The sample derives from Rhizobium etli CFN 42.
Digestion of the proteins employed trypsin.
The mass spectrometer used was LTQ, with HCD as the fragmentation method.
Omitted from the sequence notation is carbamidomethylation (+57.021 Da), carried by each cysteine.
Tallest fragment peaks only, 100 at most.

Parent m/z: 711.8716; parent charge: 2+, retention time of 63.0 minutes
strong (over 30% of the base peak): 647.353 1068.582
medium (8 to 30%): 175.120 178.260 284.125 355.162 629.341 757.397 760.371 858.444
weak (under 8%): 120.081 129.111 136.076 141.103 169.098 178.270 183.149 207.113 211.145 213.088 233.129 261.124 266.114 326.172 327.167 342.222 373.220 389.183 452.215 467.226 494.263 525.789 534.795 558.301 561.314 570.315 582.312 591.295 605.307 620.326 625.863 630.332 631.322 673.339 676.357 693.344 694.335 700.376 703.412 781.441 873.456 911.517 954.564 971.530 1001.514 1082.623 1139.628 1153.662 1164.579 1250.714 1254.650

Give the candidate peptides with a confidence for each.
APDAPLTGAAGQPTR
Confidence: 99%

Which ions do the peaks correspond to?
175.12 (y1), 373.22 (y3), 558.30 (y5), 629.34 (y6), 700.38 (y7), 757.40 (y8), 858.44 (y9), 971.53 (y10), 1068.58 (y11), 534.80 (y11^2+), 1139.63 (y12), 570.32 (y12^2+), 1254.65 (y13), 676.36 (y14^2+), 169.10 (b2), 284.13 (b3), 355.16 (b4), 452.22 (b5), 525.79 (y11-18^2+), 561.31 (y12-18^2+), 266.11 (b3-18), 141.10 (a2), 327.17 (a4), 183.15 (internal PL-28), 211.15 (internal PL), 213.09 (internal PD), 494.26 (internal PDAPL)

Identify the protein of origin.
Probable monooxygenase protein (RHE_CH02034, Q2K8L8), residues 395 to 409.